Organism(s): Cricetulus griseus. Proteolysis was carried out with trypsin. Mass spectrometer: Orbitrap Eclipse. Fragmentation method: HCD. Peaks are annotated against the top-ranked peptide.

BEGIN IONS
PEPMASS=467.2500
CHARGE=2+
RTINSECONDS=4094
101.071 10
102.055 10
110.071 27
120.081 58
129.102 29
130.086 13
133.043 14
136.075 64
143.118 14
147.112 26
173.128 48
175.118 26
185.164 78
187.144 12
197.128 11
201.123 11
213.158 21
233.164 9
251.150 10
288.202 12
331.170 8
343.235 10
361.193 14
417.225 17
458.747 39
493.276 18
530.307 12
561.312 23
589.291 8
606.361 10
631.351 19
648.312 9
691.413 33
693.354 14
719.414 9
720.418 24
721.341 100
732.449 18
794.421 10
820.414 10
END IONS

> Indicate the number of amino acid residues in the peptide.
Residues: 7.

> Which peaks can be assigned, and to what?
imm C(cam) 133.043, y1+ 175.118, a2+ 185.164, b2+ 213.158, y2+ 361.193, y4+ 561.312, y5+ 721.341, y6+ 820.414

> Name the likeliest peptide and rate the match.
LVC(+57.02)SLWR
Estimated confidence: high, 98%

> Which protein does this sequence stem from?
LOW QUALITY PROTEIN: F-box only protein 6 isoform X2 (LOC100762938, A0A9J7JEQ9), residues 30 to 36; the same sequence is also encoded elsewhere (other genes: 3).